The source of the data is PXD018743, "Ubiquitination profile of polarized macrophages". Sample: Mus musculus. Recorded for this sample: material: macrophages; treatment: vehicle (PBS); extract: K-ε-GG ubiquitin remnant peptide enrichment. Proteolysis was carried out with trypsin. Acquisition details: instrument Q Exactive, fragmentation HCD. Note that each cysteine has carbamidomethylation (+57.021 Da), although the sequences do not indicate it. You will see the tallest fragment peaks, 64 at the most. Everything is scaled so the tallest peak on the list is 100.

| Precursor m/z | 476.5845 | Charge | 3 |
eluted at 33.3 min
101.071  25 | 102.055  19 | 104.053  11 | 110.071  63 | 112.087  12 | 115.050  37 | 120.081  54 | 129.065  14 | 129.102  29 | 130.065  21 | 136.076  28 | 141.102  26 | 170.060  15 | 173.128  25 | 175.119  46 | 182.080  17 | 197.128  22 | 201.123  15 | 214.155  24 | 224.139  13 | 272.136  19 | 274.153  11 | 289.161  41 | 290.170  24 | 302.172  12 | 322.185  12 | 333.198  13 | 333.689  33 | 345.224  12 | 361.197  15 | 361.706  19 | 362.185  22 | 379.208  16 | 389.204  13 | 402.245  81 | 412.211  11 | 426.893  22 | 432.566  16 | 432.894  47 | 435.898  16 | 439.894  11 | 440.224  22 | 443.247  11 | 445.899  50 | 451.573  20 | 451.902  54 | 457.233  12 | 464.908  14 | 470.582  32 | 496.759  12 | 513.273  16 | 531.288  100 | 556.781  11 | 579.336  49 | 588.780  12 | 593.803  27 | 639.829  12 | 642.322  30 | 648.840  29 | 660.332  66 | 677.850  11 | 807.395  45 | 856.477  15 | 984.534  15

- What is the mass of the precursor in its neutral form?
  By the relation M = (m/z − 1.00728) × 3, M is 1426.732 Da.

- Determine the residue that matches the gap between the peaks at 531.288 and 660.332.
  Gap of 129.044 observed, consistent with residue mass 129.043 for glutamate (E).

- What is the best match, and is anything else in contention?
  QIHK(+114.04)FEELNR, 99%

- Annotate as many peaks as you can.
  * 175.119 = y1
* 289.161 = y2
* 402.245 = y3
* 531.288 = y4
* 660.332 = y5
* 807.395 = y6
* 593.803 = y8 2+
* 379.208 = b3
* 272.136 = y2-NH3
* 513.273 = y4-H2O
* 642.322 = y5-H2O
* 224.139 = b2-H2O
* 361.197 = b3-H2O
* 362.185 = b3-NH3
* 302.172 = b4-H2O 2+
* 440.224 = b6-H2O 2+
* 101.071 = a1
* 214.155 = a2
* 470.582 = p-H2O 3+
* 102.055 = immonium E
* 110.071 = immonium H
* 112.087 = immonium R-NH3
* 120.081 = immonium F

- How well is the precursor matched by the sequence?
  A theoretical m/z of 476.5845 puts the error at 0.0 ppm.

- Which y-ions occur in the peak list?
  y1, y2, y3, y4, y5, y6 and y8.

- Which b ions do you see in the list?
  b3.

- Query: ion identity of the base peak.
  The peak at m/z 531.288 belongs to y4, i.e. the last 4 residues (ELNR), charge 1+.